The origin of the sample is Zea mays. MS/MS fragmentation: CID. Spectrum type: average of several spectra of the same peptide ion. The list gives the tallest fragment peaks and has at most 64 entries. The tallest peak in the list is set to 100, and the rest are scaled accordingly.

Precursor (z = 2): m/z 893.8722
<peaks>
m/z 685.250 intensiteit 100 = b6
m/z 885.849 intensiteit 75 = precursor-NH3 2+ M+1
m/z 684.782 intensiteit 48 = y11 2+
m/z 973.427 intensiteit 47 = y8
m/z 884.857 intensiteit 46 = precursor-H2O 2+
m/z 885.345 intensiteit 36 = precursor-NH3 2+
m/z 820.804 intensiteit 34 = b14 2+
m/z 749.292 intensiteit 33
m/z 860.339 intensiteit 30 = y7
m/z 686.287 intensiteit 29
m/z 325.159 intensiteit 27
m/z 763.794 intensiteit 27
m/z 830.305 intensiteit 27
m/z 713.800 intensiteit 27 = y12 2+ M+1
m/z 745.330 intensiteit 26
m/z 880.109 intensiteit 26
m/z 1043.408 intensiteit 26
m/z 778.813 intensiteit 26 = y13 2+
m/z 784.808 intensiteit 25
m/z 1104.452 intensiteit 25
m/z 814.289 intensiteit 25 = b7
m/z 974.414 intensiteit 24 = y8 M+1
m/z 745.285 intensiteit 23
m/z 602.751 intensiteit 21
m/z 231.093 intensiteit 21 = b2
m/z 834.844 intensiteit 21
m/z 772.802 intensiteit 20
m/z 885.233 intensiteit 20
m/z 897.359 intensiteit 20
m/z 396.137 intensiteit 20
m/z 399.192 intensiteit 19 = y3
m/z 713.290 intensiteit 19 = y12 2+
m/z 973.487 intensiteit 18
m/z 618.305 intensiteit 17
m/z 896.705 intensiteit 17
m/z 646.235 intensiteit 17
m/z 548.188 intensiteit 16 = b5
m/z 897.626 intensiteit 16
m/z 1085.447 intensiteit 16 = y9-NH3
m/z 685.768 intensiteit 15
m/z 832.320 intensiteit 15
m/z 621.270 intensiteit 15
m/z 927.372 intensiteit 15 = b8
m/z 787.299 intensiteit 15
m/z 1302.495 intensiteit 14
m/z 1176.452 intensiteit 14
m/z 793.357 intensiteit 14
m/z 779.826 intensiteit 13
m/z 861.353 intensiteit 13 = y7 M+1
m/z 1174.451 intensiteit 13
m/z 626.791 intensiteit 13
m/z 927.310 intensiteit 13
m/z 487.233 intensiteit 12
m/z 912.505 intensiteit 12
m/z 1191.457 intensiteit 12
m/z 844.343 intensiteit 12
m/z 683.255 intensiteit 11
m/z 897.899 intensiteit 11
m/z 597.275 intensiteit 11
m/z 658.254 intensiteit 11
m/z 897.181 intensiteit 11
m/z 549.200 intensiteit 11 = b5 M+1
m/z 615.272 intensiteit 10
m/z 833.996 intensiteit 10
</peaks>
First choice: TEMGEHELDMQSHDK
Est. probability: 0.99
Not ruled out: none
Monoisotopic mass: 1785.7298 Da
Intensity explained: 45%
Bond coverage: 9 of 14